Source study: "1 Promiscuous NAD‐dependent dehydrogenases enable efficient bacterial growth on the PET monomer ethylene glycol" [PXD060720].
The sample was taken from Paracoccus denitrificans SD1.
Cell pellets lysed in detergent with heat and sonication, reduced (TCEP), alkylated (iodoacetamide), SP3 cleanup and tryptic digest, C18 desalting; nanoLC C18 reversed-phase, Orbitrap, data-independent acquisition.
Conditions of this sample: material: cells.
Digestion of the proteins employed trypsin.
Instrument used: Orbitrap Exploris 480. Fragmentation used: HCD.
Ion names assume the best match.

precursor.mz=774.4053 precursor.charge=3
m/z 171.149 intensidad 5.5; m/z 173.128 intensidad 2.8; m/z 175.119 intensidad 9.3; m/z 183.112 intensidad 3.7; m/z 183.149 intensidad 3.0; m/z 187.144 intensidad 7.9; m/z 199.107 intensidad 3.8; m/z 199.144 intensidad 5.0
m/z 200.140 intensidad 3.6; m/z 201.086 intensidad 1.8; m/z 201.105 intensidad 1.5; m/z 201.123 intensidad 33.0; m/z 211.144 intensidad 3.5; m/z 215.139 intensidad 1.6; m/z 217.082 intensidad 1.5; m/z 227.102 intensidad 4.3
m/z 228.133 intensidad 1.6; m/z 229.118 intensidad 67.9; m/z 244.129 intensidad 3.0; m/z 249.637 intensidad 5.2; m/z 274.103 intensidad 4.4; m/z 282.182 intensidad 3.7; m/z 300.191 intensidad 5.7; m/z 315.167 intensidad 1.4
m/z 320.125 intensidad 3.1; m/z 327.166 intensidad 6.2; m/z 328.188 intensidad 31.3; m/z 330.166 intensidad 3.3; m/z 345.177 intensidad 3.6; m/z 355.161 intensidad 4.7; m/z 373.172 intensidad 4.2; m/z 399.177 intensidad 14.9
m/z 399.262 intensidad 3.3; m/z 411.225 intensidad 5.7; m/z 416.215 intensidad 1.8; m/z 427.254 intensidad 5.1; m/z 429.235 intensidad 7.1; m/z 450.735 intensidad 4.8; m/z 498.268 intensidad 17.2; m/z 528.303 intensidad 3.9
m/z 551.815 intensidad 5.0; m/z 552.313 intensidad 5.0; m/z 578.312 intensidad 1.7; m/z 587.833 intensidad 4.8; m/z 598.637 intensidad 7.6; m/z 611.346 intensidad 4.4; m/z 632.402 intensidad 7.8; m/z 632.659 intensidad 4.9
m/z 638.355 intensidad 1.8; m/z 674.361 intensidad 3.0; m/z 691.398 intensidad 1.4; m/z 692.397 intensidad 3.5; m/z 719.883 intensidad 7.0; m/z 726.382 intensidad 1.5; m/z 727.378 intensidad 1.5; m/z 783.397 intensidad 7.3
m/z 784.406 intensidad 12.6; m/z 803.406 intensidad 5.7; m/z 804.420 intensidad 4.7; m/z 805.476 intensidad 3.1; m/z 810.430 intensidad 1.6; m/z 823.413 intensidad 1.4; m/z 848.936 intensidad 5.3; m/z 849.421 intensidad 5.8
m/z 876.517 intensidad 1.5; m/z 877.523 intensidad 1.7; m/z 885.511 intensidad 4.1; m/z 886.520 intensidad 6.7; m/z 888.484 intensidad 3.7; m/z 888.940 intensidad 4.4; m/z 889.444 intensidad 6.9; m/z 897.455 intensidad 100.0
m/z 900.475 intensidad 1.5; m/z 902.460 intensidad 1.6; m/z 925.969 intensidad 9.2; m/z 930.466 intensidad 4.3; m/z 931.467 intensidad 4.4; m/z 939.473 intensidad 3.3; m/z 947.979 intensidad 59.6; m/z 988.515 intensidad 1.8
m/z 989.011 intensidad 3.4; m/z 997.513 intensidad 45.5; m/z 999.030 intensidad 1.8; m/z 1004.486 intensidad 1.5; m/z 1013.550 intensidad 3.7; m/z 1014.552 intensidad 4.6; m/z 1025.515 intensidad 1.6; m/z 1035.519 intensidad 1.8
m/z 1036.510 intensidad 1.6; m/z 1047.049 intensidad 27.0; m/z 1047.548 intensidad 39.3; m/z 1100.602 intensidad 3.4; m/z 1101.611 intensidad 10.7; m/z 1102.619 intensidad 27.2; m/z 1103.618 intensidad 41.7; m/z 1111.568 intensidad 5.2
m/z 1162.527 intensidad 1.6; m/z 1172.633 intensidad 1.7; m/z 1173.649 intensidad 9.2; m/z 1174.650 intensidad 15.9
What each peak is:
mz,ion
175.119,y1
1174.650,y11
587.833,y11++
638.355,y12++
719.883,y13++
784.406,y14++
848.936,y15++
897.455,y16++
947.979,y17++
997.513,y18++
1047.049,y19++
1111.568,y20++
229.118,b2
328.188,b3
427.254,b4
528.303,b5
1100.602,y10-NH3
888.940,y16-NH3++
939.473,y17-NH3++
988.515,y18-H2O++
989.011,y18-NH3++
201.123,a2
300.191,a3
399.262,a4
171.149,int VV-CO
187.144,int LT-CO
199.107,int TP
199.144,int VV
215.139,int LT
227.102,int PE
330.166,int DLT
429.235,int EVVT
889.444,y16-NH3++ iso1
1047.548,y19++ iso1
Peptide candidates:
1) VEVVTPEEYTGSIIGDLTSRR: near certain, 99%
Elemental formula: C100H165N27O36
Monoisotopic mass: 2320.1911 Da
Intensity explained: 62%
Bond coverage: 11 of 20
Source protein: Elongation factor G (fusA, A1B023)
Position in protein: 623-643
Organism: Paracoccus denitrificans
Neutral mass: 2320.194 Da
Residues the ladder does not order: G11-R20